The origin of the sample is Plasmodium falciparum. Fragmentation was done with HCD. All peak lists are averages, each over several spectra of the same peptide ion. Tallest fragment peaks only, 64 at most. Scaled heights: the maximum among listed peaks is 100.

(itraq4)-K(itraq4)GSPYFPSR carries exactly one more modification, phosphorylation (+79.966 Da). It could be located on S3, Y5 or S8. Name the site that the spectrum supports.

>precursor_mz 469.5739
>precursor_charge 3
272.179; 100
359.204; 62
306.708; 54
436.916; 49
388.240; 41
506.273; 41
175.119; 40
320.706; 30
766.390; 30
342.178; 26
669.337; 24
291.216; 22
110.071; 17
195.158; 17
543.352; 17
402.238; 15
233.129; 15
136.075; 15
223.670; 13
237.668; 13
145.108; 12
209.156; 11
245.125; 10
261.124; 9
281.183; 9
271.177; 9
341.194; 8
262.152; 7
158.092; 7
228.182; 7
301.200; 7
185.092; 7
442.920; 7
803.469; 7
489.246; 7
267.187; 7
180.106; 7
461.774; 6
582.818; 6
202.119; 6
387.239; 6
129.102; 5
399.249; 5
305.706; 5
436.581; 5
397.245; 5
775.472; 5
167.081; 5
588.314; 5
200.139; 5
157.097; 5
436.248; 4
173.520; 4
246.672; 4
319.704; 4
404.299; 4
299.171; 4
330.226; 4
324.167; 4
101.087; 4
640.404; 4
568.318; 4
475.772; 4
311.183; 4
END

site: S3 | peptide: (itraq4)-K(itraq4)GS(ph)PYFPSR. ion(s): y5 at 669.337 and y6 at 766.390 | fits: S3 | does not fit: Y5. Ion evidence (y3 at 359.204, y4 at 506.273 and y6 at 766.390) fits S3, not S8.

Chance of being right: 99%
Peak assignments: 175.119: y1, 262.152: y2, 359.204: y3, 180.106: y3 2+, 506.273: y4, 669.337: y5, 766.390: y6, 209.156: b1 2+, 237.668: b2 2+, 158.092: y1-NH3, 245.125: y2-NH3, 341.194: y3-H2O, 342.178: y3-NH3, 489.246: y4-NH3, 543.352: b3-H3PO4, 272.179: b3-H3PO4 2+, 640.404: b4-H3PO4, 320.706: b4-H3PO4 2+, 803.469: b5-H3PO4, 402.238: b5-H3PO4 2+, 475.772: b6-H3PO4 2+, 436.916: parent-H3PO4 3+, 157.097: internal-PS-CO, 167.081: internal-PS-H2O, 185.092: internal-PS, 233.129: internal-PY-CO, 261.124: internal-PY, 136.075: Imm-Y, 145.108: tag ion